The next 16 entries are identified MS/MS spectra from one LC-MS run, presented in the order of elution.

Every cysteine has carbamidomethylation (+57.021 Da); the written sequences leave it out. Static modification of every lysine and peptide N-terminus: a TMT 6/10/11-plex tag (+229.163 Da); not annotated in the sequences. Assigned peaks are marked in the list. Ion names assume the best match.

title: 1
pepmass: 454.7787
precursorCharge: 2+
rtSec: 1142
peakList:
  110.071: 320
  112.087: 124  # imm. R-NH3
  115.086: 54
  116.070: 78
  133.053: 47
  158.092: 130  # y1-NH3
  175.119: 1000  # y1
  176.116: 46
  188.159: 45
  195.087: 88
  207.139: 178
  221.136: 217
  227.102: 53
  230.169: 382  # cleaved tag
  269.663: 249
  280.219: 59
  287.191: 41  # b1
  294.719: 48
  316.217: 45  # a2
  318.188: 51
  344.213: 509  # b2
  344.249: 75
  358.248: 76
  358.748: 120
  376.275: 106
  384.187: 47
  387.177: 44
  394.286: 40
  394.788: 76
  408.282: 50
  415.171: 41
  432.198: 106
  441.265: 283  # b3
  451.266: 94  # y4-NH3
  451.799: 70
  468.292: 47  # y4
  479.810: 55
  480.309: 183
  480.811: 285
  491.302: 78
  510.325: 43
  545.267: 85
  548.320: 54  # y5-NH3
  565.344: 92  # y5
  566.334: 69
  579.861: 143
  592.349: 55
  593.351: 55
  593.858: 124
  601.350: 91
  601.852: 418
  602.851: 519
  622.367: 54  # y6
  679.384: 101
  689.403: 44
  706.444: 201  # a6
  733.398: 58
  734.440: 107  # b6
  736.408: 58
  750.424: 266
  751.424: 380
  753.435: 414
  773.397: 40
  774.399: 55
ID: GGPPPVR
Conf.: 95%
Monoisotopic mass: 907.5442 Da | Bond coverage: 4 of 6

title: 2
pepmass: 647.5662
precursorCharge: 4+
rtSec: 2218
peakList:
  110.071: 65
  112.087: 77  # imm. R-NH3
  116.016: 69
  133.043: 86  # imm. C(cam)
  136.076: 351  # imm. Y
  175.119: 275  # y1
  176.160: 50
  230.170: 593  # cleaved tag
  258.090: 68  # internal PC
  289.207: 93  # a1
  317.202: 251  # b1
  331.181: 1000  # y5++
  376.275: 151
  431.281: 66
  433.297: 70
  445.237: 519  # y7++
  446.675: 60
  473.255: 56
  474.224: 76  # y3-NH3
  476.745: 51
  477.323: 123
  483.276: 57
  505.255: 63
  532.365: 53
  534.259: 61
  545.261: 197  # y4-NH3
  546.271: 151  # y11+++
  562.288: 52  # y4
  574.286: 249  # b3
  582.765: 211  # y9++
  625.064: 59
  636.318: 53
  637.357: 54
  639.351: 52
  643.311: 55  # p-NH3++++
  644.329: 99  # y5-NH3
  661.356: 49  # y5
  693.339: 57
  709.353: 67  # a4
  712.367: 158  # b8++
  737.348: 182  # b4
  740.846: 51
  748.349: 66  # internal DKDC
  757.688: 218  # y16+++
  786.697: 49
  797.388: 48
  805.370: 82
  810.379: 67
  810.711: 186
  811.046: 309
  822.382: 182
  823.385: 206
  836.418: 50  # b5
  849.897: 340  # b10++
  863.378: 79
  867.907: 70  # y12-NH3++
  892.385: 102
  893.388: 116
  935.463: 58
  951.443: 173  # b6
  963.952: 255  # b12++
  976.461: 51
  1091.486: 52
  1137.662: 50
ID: SPCYVDKDCDLDVACRR
Conf.: 99%
Monoisotopic mass: 2586.2395 Da | Bond coverage: 10 of 16

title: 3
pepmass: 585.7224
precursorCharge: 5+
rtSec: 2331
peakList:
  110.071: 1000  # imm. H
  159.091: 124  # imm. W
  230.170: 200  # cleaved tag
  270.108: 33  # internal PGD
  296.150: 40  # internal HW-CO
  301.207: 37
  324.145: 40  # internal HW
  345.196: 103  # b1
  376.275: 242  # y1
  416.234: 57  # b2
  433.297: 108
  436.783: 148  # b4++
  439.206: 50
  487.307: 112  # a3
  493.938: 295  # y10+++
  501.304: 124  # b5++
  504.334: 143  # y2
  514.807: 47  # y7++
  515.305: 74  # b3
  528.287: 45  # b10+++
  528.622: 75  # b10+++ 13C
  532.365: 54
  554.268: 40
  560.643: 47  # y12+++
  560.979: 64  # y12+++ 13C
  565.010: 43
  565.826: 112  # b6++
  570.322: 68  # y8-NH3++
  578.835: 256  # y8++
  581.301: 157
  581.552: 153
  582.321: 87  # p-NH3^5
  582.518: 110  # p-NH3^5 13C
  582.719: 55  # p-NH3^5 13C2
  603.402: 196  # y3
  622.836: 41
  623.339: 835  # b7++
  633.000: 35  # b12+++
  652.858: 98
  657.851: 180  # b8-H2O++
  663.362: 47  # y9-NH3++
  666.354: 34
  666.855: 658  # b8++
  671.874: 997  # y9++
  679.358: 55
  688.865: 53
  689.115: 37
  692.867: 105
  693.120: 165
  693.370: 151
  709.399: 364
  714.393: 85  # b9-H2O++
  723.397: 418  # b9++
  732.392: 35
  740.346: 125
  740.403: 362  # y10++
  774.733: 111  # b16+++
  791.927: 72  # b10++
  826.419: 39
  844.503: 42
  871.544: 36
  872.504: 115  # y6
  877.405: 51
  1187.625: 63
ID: DAVKEEDSLHWQRPGDVQK
Conf.: 99%
Monoisotopic mass: 2923.5761 Da | Bond coverage: 16 of 18

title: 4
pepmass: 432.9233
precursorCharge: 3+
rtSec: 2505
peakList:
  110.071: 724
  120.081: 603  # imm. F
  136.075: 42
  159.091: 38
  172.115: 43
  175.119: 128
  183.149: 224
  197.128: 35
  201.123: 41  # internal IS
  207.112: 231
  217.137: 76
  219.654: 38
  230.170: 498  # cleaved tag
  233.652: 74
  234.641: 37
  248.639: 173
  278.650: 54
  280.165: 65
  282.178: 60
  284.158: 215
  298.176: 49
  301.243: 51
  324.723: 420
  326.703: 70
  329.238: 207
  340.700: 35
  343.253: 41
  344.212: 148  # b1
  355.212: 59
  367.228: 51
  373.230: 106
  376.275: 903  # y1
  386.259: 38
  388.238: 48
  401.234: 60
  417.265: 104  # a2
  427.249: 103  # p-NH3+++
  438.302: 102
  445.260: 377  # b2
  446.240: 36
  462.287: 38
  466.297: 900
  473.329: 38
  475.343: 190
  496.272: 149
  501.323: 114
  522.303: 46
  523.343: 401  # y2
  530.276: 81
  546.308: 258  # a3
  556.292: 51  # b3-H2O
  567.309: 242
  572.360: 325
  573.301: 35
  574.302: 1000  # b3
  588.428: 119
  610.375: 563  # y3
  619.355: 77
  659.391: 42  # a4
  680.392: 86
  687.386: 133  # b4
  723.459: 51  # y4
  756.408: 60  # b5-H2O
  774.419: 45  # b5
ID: NTEISFK
Conf.: 99%
Monoisotopic mass: 1295.7491 Da | Bond coverage: 6 of 6

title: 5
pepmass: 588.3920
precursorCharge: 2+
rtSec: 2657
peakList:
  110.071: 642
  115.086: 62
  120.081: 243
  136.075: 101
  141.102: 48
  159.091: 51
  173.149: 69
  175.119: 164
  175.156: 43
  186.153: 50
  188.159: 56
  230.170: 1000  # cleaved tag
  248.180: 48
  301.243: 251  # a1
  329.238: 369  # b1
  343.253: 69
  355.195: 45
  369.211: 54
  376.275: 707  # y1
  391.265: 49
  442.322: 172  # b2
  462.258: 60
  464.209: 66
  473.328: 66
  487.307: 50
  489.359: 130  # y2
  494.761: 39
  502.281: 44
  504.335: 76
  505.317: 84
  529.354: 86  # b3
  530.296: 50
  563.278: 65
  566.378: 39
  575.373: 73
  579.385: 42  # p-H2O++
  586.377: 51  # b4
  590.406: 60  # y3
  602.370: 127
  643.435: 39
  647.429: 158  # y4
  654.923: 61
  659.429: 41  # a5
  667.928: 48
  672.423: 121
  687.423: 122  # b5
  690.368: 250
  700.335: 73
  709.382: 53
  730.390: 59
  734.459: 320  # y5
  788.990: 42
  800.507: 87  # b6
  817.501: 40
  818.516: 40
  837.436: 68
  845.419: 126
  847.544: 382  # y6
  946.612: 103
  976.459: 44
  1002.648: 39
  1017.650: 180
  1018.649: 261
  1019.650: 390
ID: VLSGTLK
Conf.: 99%
Monoisotopic mass: 1174.7691 Da | Bond coverage: 6 of 6

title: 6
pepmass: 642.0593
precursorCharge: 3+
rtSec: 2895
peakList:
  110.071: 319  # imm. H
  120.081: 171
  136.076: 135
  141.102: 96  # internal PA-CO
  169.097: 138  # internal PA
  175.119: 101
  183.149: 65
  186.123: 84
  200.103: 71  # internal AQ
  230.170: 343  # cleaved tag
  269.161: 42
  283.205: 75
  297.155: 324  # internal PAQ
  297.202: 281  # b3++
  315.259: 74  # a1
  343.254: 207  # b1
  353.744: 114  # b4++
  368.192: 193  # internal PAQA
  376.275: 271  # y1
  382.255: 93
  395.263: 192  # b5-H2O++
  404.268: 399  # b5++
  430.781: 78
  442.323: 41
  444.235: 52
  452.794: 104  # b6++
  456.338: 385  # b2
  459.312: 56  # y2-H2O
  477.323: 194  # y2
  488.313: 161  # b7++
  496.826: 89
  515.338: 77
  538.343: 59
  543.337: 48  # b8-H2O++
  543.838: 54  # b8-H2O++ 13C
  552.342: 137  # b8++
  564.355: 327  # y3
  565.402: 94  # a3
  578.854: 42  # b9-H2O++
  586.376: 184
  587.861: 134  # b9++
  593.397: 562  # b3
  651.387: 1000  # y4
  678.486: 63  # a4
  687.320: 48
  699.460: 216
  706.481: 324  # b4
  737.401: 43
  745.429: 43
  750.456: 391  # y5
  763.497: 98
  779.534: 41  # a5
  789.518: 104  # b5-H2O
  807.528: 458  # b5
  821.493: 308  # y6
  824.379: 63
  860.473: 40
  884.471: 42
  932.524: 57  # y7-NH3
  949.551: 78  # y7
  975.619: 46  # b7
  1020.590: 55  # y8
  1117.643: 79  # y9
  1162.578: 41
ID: ILHLTPAQAVSSTK
Conf.: 99%
Monoisotopic mass: 1923.1559 Da | Bond coverage: 13 of 13

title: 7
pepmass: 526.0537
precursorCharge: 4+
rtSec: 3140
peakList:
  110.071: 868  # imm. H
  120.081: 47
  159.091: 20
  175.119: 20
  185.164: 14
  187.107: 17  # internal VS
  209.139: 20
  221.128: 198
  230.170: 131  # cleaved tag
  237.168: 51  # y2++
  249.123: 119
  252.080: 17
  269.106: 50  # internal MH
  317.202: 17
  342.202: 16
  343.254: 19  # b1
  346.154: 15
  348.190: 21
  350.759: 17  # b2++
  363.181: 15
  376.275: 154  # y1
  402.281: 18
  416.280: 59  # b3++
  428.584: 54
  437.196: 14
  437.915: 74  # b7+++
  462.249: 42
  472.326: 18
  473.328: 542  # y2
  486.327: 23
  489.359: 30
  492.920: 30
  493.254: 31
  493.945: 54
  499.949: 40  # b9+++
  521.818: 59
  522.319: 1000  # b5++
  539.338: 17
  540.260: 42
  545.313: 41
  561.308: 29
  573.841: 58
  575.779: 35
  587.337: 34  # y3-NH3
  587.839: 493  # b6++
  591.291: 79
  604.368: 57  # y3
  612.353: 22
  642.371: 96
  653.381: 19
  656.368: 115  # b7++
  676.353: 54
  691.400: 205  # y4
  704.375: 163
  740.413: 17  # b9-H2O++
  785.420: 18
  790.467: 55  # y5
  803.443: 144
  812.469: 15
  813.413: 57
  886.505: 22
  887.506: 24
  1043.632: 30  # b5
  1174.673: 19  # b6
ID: LKMPDMHVSMPK
Conf.: 99%
Monoisotopic mass: 2100.1866 Da | Bond coverage: 10 of 11

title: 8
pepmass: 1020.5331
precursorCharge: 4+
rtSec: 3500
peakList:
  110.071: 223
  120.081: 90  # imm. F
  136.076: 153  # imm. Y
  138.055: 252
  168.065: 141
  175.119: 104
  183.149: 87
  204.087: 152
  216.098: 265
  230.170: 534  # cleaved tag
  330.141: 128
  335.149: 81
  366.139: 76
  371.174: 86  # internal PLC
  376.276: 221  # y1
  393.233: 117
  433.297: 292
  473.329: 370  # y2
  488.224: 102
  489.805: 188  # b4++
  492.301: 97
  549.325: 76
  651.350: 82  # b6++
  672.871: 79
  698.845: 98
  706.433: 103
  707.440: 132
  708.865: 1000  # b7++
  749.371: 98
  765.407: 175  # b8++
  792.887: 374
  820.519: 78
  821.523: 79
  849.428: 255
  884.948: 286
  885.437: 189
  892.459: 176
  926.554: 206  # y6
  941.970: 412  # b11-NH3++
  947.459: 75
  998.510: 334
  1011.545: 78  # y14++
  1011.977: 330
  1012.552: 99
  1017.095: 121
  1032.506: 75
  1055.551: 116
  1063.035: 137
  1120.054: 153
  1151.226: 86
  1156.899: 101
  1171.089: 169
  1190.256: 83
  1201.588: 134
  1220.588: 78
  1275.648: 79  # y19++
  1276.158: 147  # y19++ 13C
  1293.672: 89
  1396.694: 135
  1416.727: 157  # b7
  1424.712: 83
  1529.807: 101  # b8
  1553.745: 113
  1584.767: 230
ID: KLYDYCDIPLCASASSFECGKPQVEPK
Conf.: 90%
Monoisotopic mass: 4078.1025 Da | Bond coverage: 8 of 26

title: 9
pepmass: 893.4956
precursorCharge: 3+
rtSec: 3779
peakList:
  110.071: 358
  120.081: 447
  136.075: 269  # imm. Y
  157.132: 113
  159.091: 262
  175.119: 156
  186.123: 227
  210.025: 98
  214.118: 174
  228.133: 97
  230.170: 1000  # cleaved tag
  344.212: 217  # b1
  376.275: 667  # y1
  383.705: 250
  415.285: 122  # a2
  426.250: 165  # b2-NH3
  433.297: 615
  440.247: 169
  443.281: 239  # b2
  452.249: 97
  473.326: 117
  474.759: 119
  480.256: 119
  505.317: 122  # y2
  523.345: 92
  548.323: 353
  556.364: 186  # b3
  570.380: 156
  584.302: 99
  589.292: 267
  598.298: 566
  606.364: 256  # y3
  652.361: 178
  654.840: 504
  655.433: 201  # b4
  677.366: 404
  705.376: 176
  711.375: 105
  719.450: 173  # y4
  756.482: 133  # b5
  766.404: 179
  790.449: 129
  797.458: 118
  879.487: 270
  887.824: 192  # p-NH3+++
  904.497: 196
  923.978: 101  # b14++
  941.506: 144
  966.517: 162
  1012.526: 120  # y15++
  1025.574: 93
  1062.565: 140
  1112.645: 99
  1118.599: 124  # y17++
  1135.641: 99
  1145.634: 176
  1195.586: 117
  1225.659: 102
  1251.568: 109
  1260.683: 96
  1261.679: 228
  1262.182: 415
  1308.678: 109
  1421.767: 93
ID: NVLVTLYERDEGNNLLTEK
Conf.: 99%
Monoisotopic mass: 2677.4692 Da | Bond coverage: 10 of 18

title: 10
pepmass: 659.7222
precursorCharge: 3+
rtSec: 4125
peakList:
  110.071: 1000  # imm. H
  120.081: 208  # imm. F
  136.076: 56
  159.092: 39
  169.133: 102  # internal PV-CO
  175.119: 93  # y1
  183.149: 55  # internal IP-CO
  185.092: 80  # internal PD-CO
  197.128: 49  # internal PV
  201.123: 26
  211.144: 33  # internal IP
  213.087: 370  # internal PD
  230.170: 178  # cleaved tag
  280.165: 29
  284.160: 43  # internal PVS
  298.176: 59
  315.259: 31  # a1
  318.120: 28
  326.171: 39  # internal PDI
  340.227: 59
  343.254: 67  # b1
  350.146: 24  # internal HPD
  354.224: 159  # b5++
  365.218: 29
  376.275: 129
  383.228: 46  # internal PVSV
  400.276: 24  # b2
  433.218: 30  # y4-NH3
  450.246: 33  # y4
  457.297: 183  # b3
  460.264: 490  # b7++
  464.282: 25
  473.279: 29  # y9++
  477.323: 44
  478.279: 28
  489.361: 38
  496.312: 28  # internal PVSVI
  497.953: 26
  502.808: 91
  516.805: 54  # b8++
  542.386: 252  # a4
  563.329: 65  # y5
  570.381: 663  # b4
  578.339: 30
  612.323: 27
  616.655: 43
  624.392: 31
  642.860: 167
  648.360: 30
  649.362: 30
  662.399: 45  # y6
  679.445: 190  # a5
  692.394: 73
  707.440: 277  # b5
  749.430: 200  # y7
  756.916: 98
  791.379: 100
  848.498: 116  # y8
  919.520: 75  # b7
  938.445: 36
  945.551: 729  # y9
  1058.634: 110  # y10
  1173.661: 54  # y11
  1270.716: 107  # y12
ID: IGGLHPDIPVSVIFGAR
Conf.: 99%
Monoisotopic mass: 1976.1410 Da | Bond coverage: 14 of 16

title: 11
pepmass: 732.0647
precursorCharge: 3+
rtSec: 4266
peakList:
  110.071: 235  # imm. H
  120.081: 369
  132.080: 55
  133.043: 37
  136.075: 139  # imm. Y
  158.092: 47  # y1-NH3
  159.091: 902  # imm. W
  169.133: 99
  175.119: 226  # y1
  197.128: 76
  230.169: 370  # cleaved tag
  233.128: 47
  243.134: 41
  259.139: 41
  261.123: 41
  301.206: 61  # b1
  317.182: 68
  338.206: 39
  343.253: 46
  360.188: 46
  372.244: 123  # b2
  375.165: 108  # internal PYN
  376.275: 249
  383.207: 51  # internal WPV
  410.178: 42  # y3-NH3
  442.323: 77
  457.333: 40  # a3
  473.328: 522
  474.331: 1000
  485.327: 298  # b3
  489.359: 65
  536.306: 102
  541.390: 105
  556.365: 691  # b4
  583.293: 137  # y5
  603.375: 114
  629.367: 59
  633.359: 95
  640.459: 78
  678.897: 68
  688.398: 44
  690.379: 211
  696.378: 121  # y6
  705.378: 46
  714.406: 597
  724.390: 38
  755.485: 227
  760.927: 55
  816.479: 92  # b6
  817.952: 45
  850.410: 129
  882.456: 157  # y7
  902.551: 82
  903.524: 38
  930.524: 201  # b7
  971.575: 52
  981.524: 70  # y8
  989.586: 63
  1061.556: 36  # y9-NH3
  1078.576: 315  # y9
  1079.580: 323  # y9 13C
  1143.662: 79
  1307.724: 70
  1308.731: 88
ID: AALAPYNWPVWLGVHDR
Conf.: 99%
Monoisotopic mass: 2193.1686 Da | Bond coverage: 12 of 16

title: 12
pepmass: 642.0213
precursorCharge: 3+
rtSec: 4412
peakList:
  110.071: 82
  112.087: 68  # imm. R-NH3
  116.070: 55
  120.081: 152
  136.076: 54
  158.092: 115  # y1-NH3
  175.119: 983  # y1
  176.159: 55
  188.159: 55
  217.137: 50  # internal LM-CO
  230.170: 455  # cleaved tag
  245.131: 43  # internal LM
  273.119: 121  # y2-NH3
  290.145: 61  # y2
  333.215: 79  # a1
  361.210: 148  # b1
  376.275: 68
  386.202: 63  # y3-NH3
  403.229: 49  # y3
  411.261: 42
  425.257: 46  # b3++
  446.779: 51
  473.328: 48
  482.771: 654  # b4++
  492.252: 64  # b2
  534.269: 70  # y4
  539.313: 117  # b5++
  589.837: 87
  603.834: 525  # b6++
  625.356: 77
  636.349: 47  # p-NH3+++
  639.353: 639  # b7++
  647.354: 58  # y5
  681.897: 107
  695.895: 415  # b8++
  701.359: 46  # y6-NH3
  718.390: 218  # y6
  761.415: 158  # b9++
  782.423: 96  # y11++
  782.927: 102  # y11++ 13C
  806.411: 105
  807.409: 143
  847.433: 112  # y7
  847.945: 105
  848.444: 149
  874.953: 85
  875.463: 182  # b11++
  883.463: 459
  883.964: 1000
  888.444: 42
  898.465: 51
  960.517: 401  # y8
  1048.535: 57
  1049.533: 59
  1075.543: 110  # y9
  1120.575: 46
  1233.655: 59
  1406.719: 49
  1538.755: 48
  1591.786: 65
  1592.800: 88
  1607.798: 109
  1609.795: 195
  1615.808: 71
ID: MMKDLEALMLDR
Conf.: 99%
Monoisotopic mass: 1923.0397 Da | Bond coverage: 11 of 11

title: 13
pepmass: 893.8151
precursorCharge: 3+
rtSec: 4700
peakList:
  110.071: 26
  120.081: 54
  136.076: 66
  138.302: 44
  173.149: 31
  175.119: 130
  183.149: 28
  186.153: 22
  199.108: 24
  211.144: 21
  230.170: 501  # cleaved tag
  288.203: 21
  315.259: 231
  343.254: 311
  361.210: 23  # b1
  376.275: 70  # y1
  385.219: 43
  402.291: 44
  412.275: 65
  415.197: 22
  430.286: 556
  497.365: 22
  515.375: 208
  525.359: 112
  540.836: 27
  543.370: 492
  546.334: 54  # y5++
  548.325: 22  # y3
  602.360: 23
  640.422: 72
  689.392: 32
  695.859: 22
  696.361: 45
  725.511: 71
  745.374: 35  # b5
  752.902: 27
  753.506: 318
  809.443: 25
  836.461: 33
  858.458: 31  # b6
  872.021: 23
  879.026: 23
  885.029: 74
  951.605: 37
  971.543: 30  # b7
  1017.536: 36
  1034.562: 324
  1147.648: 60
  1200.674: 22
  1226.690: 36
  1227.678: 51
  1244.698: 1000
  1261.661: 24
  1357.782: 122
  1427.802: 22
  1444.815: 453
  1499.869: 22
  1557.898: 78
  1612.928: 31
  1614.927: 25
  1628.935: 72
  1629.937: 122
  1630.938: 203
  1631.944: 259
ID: MGPTELLIEMEDWKGDK
Conf.: 90%
Monoisotopic mass: 2678.4268 Da | Bond coverage: 7 of 16
Further peaks fit a co-eluting peptide: ISLPLPTFSSLNLR [z=2] - y1 175.12, y2 288.20, b2 430.29, b3 543.37, y5 602.36, b4 640.42, y6 689.39, b5 753.51, y7 836.46, b7 951.61, y9 1034.56, y10 1147.65, y11 1244.70, y12 1357.78, y13 1444.82, b12 1499.87

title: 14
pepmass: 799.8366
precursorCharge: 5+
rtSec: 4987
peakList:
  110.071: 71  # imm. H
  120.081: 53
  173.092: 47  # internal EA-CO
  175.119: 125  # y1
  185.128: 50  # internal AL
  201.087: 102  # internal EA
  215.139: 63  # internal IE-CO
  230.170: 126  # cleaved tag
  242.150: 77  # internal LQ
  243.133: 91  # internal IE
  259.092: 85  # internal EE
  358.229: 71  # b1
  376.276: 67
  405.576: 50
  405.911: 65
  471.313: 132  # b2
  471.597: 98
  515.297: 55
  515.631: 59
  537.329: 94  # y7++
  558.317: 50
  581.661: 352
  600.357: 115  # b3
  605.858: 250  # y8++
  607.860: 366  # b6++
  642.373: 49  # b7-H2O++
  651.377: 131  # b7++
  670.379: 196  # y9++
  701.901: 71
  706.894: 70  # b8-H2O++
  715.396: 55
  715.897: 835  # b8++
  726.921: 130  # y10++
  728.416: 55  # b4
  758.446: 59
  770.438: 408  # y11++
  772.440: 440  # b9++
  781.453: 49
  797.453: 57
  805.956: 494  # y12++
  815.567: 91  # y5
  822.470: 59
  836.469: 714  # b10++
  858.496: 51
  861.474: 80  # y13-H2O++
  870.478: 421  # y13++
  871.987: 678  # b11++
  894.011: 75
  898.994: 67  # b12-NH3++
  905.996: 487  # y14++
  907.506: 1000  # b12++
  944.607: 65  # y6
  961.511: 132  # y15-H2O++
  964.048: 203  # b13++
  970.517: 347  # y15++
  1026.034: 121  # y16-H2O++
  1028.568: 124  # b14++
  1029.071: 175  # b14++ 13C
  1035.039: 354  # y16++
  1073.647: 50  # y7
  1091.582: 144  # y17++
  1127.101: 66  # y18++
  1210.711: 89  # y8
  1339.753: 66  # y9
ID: QIEQEKSELQAALEEAEASLEHEEGKILR
Conf.: 99%
Monoisotopic mass: 3994.1467 Da | Bond coverage: 24 of 28

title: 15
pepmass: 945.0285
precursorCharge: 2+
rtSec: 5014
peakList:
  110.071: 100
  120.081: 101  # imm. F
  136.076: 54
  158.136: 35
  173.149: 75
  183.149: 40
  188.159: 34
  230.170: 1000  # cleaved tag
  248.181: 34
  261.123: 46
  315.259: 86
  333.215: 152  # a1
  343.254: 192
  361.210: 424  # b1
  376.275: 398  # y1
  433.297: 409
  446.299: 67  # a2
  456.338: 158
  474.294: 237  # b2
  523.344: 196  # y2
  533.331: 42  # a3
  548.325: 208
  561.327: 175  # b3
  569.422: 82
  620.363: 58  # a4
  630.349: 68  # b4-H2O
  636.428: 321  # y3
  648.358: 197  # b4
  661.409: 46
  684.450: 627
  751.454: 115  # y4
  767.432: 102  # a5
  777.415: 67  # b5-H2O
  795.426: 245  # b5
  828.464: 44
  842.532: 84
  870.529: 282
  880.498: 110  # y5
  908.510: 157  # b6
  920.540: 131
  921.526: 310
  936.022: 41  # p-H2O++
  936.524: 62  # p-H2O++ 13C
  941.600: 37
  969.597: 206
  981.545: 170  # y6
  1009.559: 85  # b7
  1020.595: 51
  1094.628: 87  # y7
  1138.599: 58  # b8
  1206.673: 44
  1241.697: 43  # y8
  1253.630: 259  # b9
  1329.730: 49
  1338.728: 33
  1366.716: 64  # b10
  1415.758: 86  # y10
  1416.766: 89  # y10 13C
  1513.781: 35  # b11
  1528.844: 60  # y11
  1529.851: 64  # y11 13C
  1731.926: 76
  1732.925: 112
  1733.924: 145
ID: MLSSFLTEDLFK
Conf.: 99%
Monoisotopic mass: 1888.0422 Da | Bond coverage: 11 of 11

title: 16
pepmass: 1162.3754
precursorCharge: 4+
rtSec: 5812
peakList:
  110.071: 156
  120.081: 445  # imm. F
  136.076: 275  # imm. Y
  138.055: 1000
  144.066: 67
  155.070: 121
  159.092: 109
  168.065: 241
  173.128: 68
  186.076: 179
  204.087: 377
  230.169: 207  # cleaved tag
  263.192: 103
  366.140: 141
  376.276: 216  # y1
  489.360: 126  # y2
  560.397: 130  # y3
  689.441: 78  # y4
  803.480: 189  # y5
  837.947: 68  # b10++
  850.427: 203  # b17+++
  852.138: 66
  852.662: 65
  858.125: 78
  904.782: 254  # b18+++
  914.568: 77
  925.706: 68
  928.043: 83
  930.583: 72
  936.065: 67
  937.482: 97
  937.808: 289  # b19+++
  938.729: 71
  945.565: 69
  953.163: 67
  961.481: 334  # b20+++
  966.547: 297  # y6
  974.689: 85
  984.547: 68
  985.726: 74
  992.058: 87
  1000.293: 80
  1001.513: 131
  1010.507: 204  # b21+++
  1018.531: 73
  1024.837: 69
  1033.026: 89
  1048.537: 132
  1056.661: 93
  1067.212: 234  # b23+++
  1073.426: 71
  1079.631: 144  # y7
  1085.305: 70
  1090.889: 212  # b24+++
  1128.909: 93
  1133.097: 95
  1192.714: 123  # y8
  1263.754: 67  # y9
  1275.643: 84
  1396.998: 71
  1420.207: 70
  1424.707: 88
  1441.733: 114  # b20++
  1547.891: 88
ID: LMDDLDRNKDQEVNFQEYVAFLGALALIYNEALK
Conf.: 99%
Monoisotopic mass: 4645.4711 Da | Bond coverage: 17 of 33

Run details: Sample origin: Mus musculus. Sample details: strain: C57BL/6N; sex: male and female mixed in TMT set. Peptides were produced with trypsin as the protease. How were the spectra acquired? On Orbitrap Exploris 240, using HCD.